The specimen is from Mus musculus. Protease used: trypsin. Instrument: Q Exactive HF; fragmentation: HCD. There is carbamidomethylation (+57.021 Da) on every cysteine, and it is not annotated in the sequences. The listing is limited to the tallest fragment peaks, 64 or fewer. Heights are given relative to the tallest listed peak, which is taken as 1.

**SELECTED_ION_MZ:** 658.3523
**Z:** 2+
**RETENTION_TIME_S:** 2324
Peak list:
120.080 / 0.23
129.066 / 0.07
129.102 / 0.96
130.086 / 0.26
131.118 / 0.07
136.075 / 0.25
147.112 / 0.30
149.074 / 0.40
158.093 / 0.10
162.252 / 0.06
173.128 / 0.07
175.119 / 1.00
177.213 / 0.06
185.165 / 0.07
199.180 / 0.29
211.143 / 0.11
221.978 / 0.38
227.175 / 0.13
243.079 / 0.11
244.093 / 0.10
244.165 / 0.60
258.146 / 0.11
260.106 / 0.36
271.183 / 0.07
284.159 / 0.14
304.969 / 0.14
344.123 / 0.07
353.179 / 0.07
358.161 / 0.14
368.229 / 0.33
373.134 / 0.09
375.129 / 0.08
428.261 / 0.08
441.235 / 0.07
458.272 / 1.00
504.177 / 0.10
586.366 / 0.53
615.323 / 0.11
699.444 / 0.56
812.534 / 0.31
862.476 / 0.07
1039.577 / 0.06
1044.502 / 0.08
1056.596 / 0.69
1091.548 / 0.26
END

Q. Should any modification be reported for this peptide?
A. No, none.

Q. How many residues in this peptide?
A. Residues: 11.

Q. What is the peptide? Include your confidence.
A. MQDELLKPVSR
Confidence in the match: 99%

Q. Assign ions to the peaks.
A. 175.119 (y1) | 458.272 (y4) | 586.366 (y5) | 699.444 (y6) | 812.534 (y7) | 1056.596 (y9) | 260.106 (b2) | 375.129 (b3) | 504.177 (b4) | 158.093 (y1-NH3) | 1039.577 (y9-NH3) | 243.079 (b2-NH3) | 199.180 (LL-CO internal) | 227.175 (LL internal) | 244.093 (QD internal) | 284.159 (PVS internal) | 358.161 (DEL internal) | 373.134 (QDE internal)

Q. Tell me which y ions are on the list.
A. y1, y4, y5, y6, y7 and y9.